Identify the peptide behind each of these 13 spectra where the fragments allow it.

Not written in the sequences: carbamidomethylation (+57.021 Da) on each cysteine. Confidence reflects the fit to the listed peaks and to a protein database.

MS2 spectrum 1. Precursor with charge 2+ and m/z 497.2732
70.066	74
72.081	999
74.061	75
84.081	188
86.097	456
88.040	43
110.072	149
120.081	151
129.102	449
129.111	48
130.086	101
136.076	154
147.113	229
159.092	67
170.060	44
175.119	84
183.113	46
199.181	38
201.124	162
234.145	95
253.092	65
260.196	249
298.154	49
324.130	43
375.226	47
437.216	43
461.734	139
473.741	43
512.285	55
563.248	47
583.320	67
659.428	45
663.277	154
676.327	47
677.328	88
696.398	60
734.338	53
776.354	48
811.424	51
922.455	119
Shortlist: {"ALLT[Phospho]PTGLK": "85%", "something unlisted": "15%"}
Molecular formula: C42H77N10O15P
Bond coverage: 3 of 8
Fragment matches: 147.113 y1, 260.196 y2, 677.328 b6, 734.338 b7, 129.102 y1-H2O, 130.086 y1-NH3, 201.124 y4-NH3++, 70.066 immonium P, 74.061 immonium T, 84.081 immonium K-NH3, 86.097 immonium L/I

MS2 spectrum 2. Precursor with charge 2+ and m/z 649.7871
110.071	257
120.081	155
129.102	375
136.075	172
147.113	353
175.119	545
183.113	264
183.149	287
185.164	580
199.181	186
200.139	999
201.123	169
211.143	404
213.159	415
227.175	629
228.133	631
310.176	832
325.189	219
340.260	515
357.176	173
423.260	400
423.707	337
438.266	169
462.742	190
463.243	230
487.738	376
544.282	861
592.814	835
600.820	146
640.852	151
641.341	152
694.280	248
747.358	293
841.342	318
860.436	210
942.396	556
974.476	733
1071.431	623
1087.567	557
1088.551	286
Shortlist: unassigned

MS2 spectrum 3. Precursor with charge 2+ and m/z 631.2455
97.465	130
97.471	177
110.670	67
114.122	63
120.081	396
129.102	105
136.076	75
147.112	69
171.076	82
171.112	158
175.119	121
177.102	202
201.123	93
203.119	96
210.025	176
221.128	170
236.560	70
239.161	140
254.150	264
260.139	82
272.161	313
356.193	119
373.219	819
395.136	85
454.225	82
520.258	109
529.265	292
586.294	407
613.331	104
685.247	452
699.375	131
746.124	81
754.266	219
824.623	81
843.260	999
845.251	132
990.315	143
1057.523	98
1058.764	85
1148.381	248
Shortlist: not identified

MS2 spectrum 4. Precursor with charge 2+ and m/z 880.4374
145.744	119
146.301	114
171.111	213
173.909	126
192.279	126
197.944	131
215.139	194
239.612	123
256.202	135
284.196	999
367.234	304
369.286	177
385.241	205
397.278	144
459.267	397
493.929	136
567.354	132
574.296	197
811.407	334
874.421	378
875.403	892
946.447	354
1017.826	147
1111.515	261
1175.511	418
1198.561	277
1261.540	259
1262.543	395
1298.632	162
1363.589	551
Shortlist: {"[Acetyl]-KLITS[Phospho]QRLLWGS[Phospho]R": "55%", "[Acetyl]-KLIT[Phospho]SQRLLWGS[Phospho]R": "40%"}
Fragment matches, assuming the first: 1262.543 y9, 1363.589 y10, 171.111 b1, 284.196 b2, 397.278 b3, 567.354 b5-H3PO4, 256.202 a2, 369.286 a3

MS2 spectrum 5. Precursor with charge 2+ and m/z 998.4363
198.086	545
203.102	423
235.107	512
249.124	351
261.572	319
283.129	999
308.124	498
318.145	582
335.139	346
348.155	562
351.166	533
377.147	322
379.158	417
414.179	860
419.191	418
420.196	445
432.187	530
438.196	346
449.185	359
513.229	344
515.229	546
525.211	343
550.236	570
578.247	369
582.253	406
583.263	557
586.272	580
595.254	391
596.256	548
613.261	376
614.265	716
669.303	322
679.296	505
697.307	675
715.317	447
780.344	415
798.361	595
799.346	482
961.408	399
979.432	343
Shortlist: no confident match

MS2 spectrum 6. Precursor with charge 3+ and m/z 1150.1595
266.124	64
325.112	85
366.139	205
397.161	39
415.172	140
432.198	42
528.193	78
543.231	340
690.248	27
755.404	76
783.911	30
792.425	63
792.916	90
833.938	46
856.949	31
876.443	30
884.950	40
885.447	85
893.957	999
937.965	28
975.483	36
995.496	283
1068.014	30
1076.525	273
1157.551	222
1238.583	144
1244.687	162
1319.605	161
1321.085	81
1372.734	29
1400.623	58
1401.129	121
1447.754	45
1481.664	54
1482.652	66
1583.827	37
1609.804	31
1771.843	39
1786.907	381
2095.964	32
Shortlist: no peptide assigned

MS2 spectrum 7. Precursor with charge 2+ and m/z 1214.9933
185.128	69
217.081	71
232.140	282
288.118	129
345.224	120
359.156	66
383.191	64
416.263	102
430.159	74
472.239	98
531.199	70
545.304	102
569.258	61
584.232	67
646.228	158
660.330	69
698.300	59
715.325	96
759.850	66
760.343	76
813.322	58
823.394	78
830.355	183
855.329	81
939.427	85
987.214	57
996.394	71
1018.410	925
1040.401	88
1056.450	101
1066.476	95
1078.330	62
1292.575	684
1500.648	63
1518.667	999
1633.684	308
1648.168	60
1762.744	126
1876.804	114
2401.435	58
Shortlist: {"AIS[Phospho]EAN[Deamidated]EDPEPEQDYDEALGR": "85%", "something unlisted": "15%"}
Molecular formula: C97H146N25O46P
Bond coverage: 12 of 20
Species: Homo sapiens
Fragment matches: 232.140 y2, 345.224 y3, 416.263 y4, 545.304 y5, 660.330 y6, 823.394 y7, 1066.476 y9, 1292.575 y11, 1518.667 y13, 1633.684 y14, 1762.744 y15, 185.128 b2, 1500.648 y13-H2O, 383.191 b4-H3PO4, 569.258 b6-H3PO4, 698.300 b7-H3PO4, 813.322 b8-H3PO4

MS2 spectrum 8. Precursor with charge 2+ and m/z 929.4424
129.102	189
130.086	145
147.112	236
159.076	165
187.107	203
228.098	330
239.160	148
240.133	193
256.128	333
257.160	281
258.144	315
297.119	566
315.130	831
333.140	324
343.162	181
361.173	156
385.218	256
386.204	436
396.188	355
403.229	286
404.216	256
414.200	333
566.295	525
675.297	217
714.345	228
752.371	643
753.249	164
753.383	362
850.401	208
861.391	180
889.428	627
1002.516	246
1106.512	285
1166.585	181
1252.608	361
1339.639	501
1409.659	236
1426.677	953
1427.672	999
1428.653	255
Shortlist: no peptide assigned

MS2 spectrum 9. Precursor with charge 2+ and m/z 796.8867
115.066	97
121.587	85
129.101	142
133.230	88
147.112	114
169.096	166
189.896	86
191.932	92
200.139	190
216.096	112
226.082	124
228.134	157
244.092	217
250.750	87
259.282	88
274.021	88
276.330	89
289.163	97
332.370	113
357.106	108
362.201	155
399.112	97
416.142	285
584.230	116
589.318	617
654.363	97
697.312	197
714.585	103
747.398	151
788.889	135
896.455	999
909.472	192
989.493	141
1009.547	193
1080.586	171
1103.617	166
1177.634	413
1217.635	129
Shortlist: not identified

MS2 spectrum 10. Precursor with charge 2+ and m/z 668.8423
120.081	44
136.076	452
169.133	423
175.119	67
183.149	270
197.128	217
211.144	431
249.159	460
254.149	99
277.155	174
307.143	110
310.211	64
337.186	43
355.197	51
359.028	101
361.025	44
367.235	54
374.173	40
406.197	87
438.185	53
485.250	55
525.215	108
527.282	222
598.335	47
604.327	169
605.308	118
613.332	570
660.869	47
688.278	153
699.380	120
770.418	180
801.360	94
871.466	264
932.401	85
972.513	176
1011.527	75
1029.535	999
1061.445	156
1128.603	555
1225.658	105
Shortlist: unknown

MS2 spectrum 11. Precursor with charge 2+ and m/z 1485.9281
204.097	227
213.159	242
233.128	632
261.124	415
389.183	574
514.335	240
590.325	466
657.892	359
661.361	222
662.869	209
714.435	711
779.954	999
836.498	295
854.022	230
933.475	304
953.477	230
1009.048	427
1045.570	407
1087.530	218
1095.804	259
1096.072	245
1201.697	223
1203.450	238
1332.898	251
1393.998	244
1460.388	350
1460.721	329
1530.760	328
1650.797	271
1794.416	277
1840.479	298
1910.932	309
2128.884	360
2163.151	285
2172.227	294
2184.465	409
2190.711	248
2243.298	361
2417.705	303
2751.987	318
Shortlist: not identified

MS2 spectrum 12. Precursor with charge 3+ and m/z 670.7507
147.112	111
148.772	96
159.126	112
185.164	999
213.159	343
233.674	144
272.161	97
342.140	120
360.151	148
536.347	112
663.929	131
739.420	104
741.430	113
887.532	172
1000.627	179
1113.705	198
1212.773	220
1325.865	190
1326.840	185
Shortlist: no peptide assigned

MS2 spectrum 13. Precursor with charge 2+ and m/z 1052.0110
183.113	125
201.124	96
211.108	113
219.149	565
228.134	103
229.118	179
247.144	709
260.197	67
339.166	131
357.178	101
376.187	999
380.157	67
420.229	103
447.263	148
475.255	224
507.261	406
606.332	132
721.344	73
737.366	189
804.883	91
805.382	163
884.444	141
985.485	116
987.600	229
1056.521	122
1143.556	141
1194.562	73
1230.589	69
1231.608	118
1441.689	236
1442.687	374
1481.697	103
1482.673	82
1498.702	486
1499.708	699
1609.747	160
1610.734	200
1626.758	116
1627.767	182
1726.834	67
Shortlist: unknown

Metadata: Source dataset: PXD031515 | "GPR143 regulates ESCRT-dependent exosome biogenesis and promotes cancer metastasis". Organism(s): Homo sapiens. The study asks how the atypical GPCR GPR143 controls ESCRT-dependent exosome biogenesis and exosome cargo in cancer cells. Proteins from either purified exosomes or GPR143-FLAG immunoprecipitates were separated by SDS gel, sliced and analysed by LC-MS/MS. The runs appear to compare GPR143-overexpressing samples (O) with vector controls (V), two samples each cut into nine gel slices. Note that the instrument was Q Exactive.